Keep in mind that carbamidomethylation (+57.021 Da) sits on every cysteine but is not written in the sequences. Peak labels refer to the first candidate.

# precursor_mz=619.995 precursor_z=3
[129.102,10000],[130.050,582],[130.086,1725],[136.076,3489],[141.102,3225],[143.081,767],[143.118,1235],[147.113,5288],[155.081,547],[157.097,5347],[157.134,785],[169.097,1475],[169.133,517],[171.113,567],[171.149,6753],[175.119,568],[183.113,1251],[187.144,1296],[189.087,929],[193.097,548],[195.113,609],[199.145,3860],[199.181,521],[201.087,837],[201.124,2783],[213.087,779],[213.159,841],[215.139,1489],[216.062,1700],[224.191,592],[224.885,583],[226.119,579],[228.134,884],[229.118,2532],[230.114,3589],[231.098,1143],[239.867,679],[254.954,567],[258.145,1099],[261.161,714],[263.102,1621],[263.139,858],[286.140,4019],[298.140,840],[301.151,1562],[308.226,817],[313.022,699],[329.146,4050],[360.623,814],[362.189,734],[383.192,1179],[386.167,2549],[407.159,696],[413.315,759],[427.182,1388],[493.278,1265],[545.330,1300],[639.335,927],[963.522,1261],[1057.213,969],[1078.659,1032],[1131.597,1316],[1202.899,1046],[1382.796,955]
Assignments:
147.113: y1 +K
493.278: y4 +FAQ
963.522: y8
1131.597: y10 +PA
216.062: b2 +[+43.0058]-GD
329.146: b3 +L
386.167: b4 +G
129.102: y1-H2O
130.086: y1-NH3
258.145: y2-NH3
301.151: a3
286.140: internal DLG
298.140: internal PAE
427.182: internal PAEE
639.335: internal PAEEVI
Best match: [+43.0058]-GDLGVEIPAEEVIFAQK
Certainty: uncertain
Observed mass: 1856.963 Da

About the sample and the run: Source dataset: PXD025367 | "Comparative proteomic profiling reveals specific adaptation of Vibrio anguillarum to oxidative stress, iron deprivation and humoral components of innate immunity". Material from Vibrio anguillarum was analysed. Cultures in LB with 2% salt (LBs20) at 25°C harvested at several OD600 values or grown in M9va with salmon serum; pellet and secretome separated, bead homogenization, TCA precipitation, trypsin digestion, nanoLC-MS/MS on Ultimate 3000 with Q Exactive. The proteins were cleaved with trypsin. MS instrument: Q Exactive | fragmentation: HCD.